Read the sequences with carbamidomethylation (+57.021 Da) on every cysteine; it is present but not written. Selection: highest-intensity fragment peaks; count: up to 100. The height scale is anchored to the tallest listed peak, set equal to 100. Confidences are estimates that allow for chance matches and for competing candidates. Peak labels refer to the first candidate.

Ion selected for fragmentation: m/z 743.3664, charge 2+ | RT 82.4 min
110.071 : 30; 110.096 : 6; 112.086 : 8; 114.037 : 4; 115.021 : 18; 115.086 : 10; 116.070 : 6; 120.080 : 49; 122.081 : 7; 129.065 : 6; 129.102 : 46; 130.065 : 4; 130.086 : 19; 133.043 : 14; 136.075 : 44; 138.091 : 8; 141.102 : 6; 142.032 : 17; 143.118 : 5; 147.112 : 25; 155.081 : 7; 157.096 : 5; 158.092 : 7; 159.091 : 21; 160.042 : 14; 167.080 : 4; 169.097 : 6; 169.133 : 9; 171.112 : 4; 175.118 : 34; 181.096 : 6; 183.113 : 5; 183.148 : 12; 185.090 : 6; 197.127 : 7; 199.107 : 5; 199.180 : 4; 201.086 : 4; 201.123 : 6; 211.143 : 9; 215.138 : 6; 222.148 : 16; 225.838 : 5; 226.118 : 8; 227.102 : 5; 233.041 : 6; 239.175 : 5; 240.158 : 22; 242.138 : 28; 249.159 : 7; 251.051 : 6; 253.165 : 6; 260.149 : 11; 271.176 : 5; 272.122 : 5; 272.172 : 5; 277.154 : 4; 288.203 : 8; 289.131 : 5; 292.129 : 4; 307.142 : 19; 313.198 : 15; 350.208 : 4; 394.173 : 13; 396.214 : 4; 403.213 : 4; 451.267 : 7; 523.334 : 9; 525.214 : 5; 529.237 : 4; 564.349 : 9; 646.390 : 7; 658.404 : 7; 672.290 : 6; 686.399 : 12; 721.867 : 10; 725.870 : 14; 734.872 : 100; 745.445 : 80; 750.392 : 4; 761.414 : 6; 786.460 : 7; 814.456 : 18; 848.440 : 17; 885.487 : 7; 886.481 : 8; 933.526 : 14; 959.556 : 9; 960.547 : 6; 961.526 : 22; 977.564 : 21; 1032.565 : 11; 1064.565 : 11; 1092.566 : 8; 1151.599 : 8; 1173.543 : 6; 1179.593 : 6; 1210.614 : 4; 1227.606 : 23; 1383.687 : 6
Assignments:
mz,ion
112.086,Imm-R-NH3
120.080,Imm-F
129.102,a1
130.086,y1-NH3
133.043,Imm-C(cam)
136.075,Imm-Y
147.112,y1
157.096,b1
289.131,y2-H2O
307.142,y2
313.198,b2
394.173,y3
523.334,b4
525.214,y4
658.404,a5
672.290,y5
686.399,b5
786.460,a6
814.456,b6
933.526,a7
961.526,b7
1064.565,a8
1092.566,b8
1151.599,a9
1173.543,y9
1179.593,b9
Putative peptide: [+43.0058]-LRPLYQFMSCK (moderate)
Neutral mass: 1484.718 Da

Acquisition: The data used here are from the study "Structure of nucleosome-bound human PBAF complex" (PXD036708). The sample material stems from Homo sapiens. Structural study of the recombinant 13-subunit human PBAF chromatin remodeling complex bound to an in vitro acetylated nucleosome in the ADP-BeF3 state. Cross-linking mass spectrometry of the PBAF-nucleosome complex supported cryo-EM model building; the three runs are repeat injections of one cross-linked sample. Conditions of this sample: strain: Expi293F; material: purified recombinant PBAF complex bound to acetylated nucleosome; treatment: DSS cross-linking with ADP-BeF3. For digestion, trypsin was used. How were the spectra acquired? On Q Exactive, using HCD.